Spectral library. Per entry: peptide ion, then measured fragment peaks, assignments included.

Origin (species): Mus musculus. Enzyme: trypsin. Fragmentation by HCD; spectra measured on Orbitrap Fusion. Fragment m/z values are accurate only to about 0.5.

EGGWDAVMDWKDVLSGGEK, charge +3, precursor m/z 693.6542
129.1 28 y1-H2O
136.2 20
157.0 20
159.0 71
185.1 20
187.1 40 b2
201.2 12
216.2 12 a3
242.1 9
244.1 16 b3
249.3 12
286.1 13
302.1 13
333.0 8 y3
373.0 9
384.2 41
385.3 8
390.1 8
412.1 31 y11+++
430.3 9 b4
441.4 11
466.8 12 y9++
472.1 8 b9-H2O++
477.3 14 y5
527.1 23
551.5 11
558.1 12
559.8 17 y10++
590.4 20 y6
598.1 17
617.4 21 y11++
674.6 17
682.6 23
683.3 33
689.5 19 y7
712.3 9
732.5 35 y13++
768.1 51 y14++
775.4 14
780.0 12
786.4 11 y8-H2O
804.4 21 y8
805.4 15
825.5 100 y15++
826.6 34
853.1 13
873.0 12
917.5 15
918.4 12
932.6 23 y9
933.5 13 y9 isotope
953.4 16
975.8 13 y18++
1037.0 7
1052.8 8
1058.7 14
1093.0 10
1116.5 12
1118.6 15 y10
1124.3 17
1125.4 13
1233.6 16 y11
1364.5 8 y12
1365.6 9 y12 isotope
Match confidence: very strong

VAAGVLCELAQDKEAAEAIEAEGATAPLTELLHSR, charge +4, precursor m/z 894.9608
143.1 21 a2
171.0 38 b2
201.1 10
212.1 10
242.2 9 b3
262.1 11 y2
288.2 19
299.1 25 b4
314.1 8
327.1 8
341.1 7
370.3 16
398.2 20 b5
399.2 18 y3
412.3 12
483.3 7 a6
512.2 9 y4
533.4 40 y9++
568.7 13 y10++
569.5 11
612.4 7
619.5 15 y11++
625.3 8 y5
683.6 23 y13++
686.7 14
714.5 9 b14++
743.3 10 b8
748.0 14 y14++
783.6 19 y15++
784.5 12
785.6 9
800.5 23
838.7 12
848.2 21 y16++
850.1 13 b17++
855.4 11 y7
885.7 17 b18++
904.8 22 y17++
921.6 9
927.5 34 b10
941.1 9
948.1 12
957.4 9
1023.4 21
1060.6 16 y30+++
1061.4 36
1065.6 100 y9
1066.6 59 y9 isotope
1067.6 16
1113.3 15
1135.9 12
1136.7 45 y10
1137.7 20 y10 isotope
1158.3 10
1160.3 10 y34+++
1237.6 34 y11
1238.7 23 y11 isotope
1239.7 9
1258.5 9
1343.4 8
1365.8 22 y13
1366.8 14 y13 isotope
1372.6 7
1566.1 7
Match confidence: very strong

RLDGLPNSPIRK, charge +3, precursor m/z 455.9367
129.0 73 a1 or y1-H2O
130.0 20
136.1 31 b2++
147.0 21 y1
156.9 100
175.0 26
212.1 25
222.8 14
234.1 29
257.1 29 y4++
258.2 17
285.1 20 y2-H2O
307.1 23
361.3 14
385.2 24 b3
386.2 13
395.1 16
397.5 19
406.3 20 y7++
434.2 22
442.2 53 b4
444.3 30
498.3 22
513.3 39 y4
527.2 38 a5
544.5 18
553.3 25
555.3 59 b5
556.4 26 b5 isotope
600.3 21 y5
609.4 10
626.4 33
627.4 22
637.1 11
684.0 9
714.4 19 y6
719.2 11
766.5 10 b7
773.4 37
774.4 21
794.6 11
811.5 7 y7
812.5 5
819.3 3
848.5 4
854.9 3
872.2 3
907.5 3 y8-NH3
946.1 2
959.6 2
977.6 8
978.4 2
988.9 3
1003.4 1
1030.7 2
1041.6 2
1079.6 2
1080.5 1
1082.9 1
1106.6 1
1113.4 1
1154.5 1
1174.7 2
1298.6 1
Match confidence: very strong